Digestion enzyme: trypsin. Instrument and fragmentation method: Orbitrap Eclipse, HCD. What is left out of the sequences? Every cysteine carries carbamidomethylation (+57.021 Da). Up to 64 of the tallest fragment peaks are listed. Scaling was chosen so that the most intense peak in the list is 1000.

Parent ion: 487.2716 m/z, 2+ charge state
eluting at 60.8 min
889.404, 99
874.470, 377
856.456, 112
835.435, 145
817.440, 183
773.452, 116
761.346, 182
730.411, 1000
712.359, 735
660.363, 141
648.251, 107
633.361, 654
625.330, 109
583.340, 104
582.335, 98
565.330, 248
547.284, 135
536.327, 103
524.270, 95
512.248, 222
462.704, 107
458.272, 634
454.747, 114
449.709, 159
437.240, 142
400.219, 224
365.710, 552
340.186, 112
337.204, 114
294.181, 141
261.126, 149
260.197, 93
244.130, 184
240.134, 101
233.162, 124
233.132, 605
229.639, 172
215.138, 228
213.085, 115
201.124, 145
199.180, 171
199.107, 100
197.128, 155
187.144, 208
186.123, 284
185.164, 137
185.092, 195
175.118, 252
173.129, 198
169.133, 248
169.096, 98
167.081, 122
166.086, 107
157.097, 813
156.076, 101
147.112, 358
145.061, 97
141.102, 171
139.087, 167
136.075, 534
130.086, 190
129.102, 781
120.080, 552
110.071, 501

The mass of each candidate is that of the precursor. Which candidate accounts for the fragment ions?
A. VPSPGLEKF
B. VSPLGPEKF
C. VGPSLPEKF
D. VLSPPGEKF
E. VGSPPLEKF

Option E: VGSPPLEKF. b and y ions matched to peaks: 4 for A, 3 for B, 6 for C, 3 for D and 9 for E.

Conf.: high, 99%
Interpreted peaks:
  120.08 immonium F
  129.10 a2
  139.09 b2-H2O
  157.10 b2
  166.09 y1
  244.13 b3
  294.18 y2
  340.19 PLE internal
  365.71 y6++
  400.22 y7-H2O++
  437.24 PPLE internal
  565.33 PPLEK internal
  633.36 y5
  730.41 y6
  817.44 y7
  856.46 y8-H2O
  874.47 y8